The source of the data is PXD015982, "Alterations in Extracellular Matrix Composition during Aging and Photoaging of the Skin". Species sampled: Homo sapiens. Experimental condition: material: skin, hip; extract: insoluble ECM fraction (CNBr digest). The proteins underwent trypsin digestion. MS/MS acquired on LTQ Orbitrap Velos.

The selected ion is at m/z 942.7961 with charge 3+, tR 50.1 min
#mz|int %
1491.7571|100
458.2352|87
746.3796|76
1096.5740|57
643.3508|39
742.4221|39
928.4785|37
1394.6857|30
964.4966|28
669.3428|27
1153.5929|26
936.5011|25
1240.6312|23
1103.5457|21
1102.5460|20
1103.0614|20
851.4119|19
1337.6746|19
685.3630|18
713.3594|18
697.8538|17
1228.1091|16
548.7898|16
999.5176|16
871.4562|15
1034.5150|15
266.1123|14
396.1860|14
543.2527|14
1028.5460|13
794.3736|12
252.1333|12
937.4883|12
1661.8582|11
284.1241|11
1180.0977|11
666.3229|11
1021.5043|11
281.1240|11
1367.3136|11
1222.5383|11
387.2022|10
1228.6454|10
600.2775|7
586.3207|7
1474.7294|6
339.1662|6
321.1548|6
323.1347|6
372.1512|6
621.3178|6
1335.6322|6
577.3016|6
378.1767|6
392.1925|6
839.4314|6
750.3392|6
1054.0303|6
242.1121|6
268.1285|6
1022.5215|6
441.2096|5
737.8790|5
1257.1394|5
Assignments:
y4 458.24
y6 +GK 643.35
y7 +V 742.42
y8 +E 871.46
y9 +G 928.48
y10 +A 999.52
y11 +P 1096.57
y11(2+) 548.79
y12 +G 1153.59
y12(2+) 577.30
y13 +S 1240.63
y14 +P 1337.67
y14(2+) 669.34
y15 +G 1394.69
y15(2+) 697.85
y16 +P 1491.76
y16(2+) 746.38
y18 +GL 1661.86
y22(2+) 1054.03
y23(2+) +P 1102.55
y26(2+) +PPG 1228.11
b4 372.15
b13 1222.54
b14 +L 1335.63
y4-NH3 441.21
y16-NH3 1474.73
GPS internal 242.11
GPP internal 252.13
PGE-H2O internal 266.11
GPP(ox) internal 268.13
PGE internal 284.12
PGPS internal 339.17
PGPSG internal 396.19
PP(ox)GFQ internal 543.25
PP(ox)GFQG internal 600.28
Call: GEQGPPGPP(ox)GFQGLPGPSGPAGEVGKPGER
Probability: 0.65
Precursor neutral mass: 2825.366 Da